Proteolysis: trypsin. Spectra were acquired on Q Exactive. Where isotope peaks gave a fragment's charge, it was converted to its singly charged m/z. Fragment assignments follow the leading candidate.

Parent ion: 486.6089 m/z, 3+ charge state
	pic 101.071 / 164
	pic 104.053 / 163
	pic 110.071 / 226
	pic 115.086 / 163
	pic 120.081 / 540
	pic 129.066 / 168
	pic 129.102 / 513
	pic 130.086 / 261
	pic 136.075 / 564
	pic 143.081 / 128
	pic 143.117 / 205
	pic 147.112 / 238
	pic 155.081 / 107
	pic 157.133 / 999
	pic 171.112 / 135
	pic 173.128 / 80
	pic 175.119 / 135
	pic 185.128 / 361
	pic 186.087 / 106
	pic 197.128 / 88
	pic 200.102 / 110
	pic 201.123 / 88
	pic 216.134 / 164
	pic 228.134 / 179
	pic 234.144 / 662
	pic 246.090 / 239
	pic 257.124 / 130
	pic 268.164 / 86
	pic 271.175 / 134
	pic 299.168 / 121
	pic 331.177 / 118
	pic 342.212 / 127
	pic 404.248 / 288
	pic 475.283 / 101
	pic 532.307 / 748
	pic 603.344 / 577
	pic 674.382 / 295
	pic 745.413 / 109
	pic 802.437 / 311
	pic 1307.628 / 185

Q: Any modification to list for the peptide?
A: The answer is no.

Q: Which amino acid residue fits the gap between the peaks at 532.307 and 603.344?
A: Between the peaks lies a gap of 71.037, matching alanine (A), for which the residue mass is 71.037.

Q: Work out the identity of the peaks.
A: 147.11 [y1 +K], 234.14 [y2 +S], 404.25 [y4 +GI], 475.28 [y5 +A], 532.31 [y6 +G], 603.34 [y7 +A], 674.38 [y8 +A], 745.41 [y9 +A], 802.44 [y10 +G], 185.13 [b2 +AL], 129.10 [y1-H2O], 130.09 [y1-NH3], 216.13 [y2-H2O], 157.13 [a2], 101.07 [int. GA-CO], 115.09 [int. AA-CO], 129.07 [int. GA], 143.08 [int. AA], 143.12 [int. GL-CO], 171.11 [int. GL], 173.13 [int. IS-CO], 186.09 [int. GAG], 200.10 [int. GAA], 201.12 [int. IS], 228.13 [int. GGL], 246.09 [int. MGG], 257.12 [int. AGAG], 299.17 [int. GAGI], 104.05 [immonium M]

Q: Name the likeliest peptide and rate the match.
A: ALMGGLLGAAAGAGISK
Est. probability: 99%

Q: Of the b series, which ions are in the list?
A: b2.

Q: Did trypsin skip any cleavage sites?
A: No, none.

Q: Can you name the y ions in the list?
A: y1, y2, y4, y5, y6, y7, y8, y9 and y10.

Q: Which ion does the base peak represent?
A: The identity of the m/z 157.133 peak is a2: the first 2 residues (AL), charge 1+, minus CO.